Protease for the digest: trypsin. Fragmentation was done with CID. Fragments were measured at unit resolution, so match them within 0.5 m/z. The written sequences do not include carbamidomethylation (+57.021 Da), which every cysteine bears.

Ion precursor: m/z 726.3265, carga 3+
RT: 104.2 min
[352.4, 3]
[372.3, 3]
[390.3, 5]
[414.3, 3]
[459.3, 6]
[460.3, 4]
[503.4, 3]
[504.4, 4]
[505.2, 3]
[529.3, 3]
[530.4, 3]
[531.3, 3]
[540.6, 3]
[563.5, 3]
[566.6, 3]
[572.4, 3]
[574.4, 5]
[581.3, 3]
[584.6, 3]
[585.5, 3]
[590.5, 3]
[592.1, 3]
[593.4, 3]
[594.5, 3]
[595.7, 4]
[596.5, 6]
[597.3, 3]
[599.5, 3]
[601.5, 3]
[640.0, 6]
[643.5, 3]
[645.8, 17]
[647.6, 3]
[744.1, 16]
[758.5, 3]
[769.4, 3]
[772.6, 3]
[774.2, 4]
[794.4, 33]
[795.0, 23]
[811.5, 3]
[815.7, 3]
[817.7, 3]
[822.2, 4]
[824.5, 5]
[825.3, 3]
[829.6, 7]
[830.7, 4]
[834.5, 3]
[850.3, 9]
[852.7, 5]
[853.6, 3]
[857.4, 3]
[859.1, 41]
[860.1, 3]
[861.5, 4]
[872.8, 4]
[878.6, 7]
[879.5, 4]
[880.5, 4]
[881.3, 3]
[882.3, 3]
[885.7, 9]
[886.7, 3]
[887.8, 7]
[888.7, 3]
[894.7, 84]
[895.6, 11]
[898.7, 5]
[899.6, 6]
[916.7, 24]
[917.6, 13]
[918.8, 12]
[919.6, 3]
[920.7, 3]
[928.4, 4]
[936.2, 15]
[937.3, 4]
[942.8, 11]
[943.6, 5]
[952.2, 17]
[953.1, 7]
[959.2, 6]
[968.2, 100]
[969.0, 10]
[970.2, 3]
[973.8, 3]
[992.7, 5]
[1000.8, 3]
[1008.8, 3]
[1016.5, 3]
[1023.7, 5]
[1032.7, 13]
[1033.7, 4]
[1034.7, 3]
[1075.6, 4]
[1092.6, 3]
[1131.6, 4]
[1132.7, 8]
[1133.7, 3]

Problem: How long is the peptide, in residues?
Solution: The peptide is 17 residues long.

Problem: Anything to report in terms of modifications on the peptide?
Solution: Yes, it has oxidation on M3.

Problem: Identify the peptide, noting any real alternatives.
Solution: IEM[+15.9949]AETMFQYVDQDRER, very high

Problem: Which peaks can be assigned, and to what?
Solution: 744.1 -> y11^2+; 794.4 -> y12^2+ +T; 859.1 -> y13^2+ +E; 894.7 -> y14^2+ +A; 968.2 -> y15^2+ +M[+15.9949]; 645.8 -> y15^3+; 1032.7 -> y16^2+ +E; 390.3 -> b3 +IEM[+15.9949]; 885.7 -> y14-H2O^2+ or y14-NH3^2+